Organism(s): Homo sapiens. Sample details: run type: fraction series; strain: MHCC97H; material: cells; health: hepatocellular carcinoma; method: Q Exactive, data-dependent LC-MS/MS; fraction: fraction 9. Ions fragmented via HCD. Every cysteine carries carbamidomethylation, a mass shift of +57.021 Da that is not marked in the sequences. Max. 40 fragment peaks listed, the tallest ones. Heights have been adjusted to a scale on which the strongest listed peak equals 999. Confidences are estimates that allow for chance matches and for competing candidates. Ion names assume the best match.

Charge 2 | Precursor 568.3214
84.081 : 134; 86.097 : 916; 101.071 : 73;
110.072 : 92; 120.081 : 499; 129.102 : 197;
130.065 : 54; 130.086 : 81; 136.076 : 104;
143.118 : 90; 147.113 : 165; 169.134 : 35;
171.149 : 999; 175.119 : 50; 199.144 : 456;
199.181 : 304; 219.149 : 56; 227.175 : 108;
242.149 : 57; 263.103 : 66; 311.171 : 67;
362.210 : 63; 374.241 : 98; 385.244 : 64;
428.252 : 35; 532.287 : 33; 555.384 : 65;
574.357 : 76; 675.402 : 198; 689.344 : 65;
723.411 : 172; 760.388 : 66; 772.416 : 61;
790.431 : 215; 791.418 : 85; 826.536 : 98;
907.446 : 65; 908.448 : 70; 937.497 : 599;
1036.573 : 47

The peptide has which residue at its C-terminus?
Residue: lysine (K).

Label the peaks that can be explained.
y1 at 147.113, y3 at 374.241, y5 at 574.357, y6 at 675.402, y7 at 790.431, y8 at 937.497, y9 at 1036.573, b2 at 199.144, y1-H2O at 129.102, y1-NH3 at 130.086, y7-H2O at 772.416, a2 at 171.149, int(LQ) at 242.149, int(FD) at 263.103, int(SLQV) at 428.252, imm K-NH3 at 84.081, imm L/I at 86.097, imm Q at 101.071, imm F at 120.081

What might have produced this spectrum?
1) VVFDTSLQVK: secure

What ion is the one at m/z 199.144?
The ion b2 gives the peak at m/z 199.144; it corresponds to the first 2 residues (VV), charge 1+.